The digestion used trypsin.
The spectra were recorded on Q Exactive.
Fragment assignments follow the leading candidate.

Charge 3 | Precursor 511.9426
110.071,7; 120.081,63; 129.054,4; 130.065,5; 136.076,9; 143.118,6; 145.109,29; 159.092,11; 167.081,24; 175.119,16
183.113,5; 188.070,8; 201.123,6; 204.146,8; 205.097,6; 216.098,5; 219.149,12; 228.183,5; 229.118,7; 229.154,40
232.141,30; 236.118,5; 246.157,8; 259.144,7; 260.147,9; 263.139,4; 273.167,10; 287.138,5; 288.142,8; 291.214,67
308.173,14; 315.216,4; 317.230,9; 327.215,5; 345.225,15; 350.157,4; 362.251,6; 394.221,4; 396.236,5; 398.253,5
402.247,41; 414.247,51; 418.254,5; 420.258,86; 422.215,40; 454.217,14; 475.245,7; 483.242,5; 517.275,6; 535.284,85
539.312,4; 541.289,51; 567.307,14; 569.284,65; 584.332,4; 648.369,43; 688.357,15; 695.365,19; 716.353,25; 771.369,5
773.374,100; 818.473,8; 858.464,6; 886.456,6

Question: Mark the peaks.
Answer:
y1 +K(itraq4): 291.214
y2 +E: 420.258
y3 +D: 535.284
y4 +L: 648.369
y6 +GI: 818.473
b1 +(itraq4)-Y: 308.173
b2 +N: 422.215
b3 +F: 569.284
b4 +F: 716.353
b5 +G: 773.374
b6 +I: 886.456
y2-H2O: 402.247
y3-H2O: 517.275
y3-H2O^2: 259.144
a2: 394.221
a3: 541.289
a4: 688.357
a6: 858.464
int LD-CO: 201.123
int FG: 205.097
int LD: 229.118
immonium F: 120.081
immonium Y: 136.076
intact tag: 145.109

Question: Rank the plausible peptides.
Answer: {"(itraq4)-YNFFGILDEK(itraq4)": "99%"}

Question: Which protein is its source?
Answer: Transmembrane protein 62 (Tmem62, Q8BXJ9), residues 198 to 207.

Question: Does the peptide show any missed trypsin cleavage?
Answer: It has none.

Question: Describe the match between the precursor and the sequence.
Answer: Theoretical m/z = 511.9446, thus error = -3.8 ppm.

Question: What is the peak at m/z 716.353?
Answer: The annotation at m/z 716.353 is b4, which stands for the first 4 residues (YNFF), charge 1+.